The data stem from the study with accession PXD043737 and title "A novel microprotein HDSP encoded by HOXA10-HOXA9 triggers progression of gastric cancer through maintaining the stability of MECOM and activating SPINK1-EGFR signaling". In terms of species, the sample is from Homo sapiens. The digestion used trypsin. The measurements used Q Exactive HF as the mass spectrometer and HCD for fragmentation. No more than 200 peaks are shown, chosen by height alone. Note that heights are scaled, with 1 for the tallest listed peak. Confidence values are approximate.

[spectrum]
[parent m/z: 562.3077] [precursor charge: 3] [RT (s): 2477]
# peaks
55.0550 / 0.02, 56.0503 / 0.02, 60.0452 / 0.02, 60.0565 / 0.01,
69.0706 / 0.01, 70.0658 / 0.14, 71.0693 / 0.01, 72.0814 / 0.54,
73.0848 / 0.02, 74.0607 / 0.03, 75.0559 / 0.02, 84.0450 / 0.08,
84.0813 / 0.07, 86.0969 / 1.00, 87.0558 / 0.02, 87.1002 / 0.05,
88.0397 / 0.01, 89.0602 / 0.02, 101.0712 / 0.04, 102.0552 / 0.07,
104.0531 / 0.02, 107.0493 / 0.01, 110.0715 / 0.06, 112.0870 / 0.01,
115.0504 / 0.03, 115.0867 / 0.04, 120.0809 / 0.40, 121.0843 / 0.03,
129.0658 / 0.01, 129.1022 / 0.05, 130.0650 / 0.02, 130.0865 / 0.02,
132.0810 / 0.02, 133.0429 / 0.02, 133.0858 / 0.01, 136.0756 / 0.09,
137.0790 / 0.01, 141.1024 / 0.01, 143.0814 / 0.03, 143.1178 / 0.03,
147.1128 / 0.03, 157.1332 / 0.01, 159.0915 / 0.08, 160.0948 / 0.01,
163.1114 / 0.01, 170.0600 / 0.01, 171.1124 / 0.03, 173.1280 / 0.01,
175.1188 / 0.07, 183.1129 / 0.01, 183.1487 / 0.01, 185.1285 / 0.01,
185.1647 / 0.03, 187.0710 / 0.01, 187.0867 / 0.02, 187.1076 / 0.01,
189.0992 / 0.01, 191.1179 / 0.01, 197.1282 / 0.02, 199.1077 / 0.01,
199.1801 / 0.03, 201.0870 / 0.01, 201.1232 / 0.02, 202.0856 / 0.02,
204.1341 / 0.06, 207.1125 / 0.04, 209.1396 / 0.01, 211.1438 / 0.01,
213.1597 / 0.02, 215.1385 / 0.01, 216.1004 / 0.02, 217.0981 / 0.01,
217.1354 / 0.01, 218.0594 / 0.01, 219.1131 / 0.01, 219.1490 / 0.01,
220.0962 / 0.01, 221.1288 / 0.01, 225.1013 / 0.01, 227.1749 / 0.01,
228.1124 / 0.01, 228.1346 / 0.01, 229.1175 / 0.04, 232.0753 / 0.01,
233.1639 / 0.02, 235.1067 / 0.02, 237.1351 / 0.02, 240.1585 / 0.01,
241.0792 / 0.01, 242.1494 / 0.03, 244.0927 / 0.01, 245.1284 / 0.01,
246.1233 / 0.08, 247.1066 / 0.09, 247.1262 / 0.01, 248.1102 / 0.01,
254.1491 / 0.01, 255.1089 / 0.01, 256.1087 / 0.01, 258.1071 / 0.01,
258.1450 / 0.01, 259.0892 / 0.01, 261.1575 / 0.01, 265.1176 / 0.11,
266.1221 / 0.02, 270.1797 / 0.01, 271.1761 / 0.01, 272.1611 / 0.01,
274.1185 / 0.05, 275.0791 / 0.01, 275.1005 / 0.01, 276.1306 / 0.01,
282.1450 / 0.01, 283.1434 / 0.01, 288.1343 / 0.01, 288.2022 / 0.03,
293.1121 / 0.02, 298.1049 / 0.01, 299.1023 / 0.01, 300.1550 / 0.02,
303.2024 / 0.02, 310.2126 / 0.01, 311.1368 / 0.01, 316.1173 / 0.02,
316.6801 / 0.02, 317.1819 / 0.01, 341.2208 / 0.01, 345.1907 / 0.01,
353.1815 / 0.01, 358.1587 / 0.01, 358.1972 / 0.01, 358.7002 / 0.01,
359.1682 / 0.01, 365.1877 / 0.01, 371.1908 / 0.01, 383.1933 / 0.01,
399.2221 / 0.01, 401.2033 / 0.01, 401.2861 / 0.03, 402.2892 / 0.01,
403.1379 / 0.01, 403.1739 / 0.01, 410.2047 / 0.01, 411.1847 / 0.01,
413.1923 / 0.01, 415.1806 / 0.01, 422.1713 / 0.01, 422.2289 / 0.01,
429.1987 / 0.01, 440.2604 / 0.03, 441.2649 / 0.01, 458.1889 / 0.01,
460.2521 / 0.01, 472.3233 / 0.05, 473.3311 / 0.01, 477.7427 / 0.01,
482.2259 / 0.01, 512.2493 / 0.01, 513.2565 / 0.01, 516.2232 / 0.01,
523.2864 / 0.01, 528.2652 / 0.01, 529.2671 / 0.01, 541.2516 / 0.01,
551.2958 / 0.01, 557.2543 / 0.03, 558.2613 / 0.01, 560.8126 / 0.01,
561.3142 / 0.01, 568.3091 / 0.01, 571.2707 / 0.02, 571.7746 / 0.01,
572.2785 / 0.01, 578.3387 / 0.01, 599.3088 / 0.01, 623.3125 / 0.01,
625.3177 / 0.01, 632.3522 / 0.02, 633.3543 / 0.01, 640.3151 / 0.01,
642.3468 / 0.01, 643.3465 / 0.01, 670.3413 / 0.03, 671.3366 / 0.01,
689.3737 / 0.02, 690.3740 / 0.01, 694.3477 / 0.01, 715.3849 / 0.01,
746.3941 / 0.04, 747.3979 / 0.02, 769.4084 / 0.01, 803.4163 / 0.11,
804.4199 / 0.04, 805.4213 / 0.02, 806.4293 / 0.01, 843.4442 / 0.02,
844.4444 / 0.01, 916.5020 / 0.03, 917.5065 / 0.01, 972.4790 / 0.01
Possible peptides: {"VLQM[Oxidation]QVAGELKAEPR": "30%"}
Observed mass: 1683.901 Da
Identified fragments:
70.0658 P immonium
71.0693 P immonium 13C
72.0814 V immonium
73.0848 V immonium 13C
84.0450 E-H2O immonium
84.0813 K-NH3 immonium
86.0969 L/I immonium
87.1002 L/I immonium 13C
101.0712 Q immonium
102.0552 E immonium
104.0531 M immonium
112.0870 R-NH3 immonium
175.1188 y1
185.1647 a2
213.1597 b2
228.1124 y4-NH3(2+)
228.1346 internal VAG
258.1071 internal AGE
282.1450 internal GEL-H2O
300.1550 internal GEL
341.2208 b3
371.1908 internal AGEL
715.3849 b6
843.4442 b8
844.4444 b8 13C
972.4790 b9